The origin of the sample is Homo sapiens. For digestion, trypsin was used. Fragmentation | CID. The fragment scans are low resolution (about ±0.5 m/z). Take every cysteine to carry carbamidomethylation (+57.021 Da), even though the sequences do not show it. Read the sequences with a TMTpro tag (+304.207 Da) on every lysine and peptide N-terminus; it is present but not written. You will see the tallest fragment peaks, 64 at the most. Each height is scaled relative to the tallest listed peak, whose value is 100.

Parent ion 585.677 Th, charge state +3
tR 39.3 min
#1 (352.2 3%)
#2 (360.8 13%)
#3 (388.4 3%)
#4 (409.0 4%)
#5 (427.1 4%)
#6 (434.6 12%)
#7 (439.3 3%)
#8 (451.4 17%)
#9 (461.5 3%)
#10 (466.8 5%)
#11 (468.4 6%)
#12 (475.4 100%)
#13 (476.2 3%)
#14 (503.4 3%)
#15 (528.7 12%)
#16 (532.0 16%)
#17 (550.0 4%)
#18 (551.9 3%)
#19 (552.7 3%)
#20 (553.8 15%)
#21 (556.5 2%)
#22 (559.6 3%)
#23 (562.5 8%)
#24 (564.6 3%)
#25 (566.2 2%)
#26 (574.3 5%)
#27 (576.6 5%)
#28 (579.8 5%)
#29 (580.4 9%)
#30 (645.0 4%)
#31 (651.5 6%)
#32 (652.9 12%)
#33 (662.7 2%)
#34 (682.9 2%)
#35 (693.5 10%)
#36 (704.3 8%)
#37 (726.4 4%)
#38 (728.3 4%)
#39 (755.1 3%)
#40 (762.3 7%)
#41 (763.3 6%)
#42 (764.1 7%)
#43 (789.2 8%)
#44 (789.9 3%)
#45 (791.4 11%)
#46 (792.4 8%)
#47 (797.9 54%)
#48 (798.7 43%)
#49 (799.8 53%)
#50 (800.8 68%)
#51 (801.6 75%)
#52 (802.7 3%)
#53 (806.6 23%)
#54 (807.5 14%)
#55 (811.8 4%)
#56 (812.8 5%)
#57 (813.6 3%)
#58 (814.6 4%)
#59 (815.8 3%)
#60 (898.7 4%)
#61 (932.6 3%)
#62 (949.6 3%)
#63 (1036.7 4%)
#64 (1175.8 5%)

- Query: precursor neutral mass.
  A neutral mass of 1754.009 Da follows from (m/z − 1.00728) × 3.

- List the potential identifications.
  RQNMDLLEK 99%

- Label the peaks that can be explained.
  451.4 is y1, 475.4 is b5++, 532.0 is b6++, 562.5 is y2-H2O, 580.4 is y2, 652.9 is b8++, 693.5 is y3, 806.6 is y4, 807.5 is y4 M+1, 949.6 is b5, 1175.8 is b7

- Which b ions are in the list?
  b5, b6, b7 and b8.

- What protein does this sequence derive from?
  TBC1 domain family member 4 (TBC1D4, O60343), residues 1211 to 1219.

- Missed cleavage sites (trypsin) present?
  Missed sites: 1, after R1.

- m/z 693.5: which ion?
  It is y3 at m/z 693.5: the last 3 residues (LEK), charge 1+.